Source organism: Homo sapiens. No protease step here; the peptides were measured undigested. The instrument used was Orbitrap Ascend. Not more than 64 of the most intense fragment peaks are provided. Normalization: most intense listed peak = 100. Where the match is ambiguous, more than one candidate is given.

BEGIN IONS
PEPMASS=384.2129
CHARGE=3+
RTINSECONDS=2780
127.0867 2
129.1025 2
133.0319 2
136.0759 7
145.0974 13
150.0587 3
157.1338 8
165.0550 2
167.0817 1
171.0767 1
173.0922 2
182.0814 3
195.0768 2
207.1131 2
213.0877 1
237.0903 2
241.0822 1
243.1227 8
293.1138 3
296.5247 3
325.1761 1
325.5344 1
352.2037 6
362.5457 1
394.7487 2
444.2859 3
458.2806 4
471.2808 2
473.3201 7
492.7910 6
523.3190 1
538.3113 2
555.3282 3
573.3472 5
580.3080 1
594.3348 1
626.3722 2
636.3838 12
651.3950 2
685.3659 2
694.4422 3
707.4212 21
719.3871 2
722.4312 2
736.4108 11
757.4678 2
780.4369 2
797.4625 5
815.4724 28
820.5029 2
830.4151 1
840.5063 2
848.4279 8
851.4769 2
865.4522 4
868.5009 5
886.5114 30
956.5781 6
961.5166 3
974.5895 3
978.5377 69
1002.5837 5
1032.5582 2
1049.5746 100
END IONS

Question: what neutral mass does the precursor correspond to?
M = (m/z − 1.00728) × 3 = 1149.617 Da.

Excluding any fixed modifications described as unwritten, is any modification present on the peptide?
Nope.

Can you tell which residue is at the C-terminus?
Tyrosine [Y].

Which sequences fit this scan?
TALERRIEY
P(correct): 0.99

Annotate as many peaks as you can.
136.0759 [Y immonium], 145.0974 [a2], 173.0922 [b2], 182.0814 [y1], 293.1138 [y2-H2O], 580.3080 [y4], 719.3871 [y5-NH3], 736.4108 [y5], 840.5063 [b7], 848.4279 [y6-NH3], 865.4522 [y6], 961.5166 [y7-NH3], 978.5377 [y7], 1049.5746 [y8]

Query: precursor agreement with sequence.
The mass error is +2.3 ppm, as the calculated m/z is 384.2120.